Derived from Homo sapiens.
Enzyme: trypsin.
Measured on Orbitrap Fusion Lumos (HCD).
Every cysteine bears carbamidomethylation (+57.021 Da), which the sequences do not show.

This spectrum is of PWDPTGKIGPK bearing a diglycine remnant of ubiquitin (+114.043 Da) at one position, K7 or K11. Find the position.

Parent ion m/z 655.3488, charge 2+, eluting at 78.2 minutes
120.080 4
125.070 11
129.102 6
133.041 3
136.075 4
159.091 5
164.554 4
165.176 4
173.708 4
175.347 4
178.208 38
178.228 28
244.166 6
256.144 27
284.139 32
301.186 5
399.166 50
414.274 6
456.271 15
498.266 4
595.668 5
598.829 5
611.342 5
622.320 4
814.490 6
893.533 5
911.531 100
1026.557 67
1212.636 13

When tested against y2 at 244.166, y3 at 301.186 and y4 at 414.274, the placement at K7 holds and the placement at K11 does not. It sits on K7: PWDPTGK(gg)IGPK.

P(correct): 0.99
Annotation:
mz,ion
129.102,y1-H2O
159.091,W immonium
244.166,y2
256.144,a2
284.139,b2
301.186,y3
399.166,b3
414.274,y4
456.271,y8^2
498.266,internal-PTGK(gg)
911.531,y8
1026.557,y9
1212.636,y10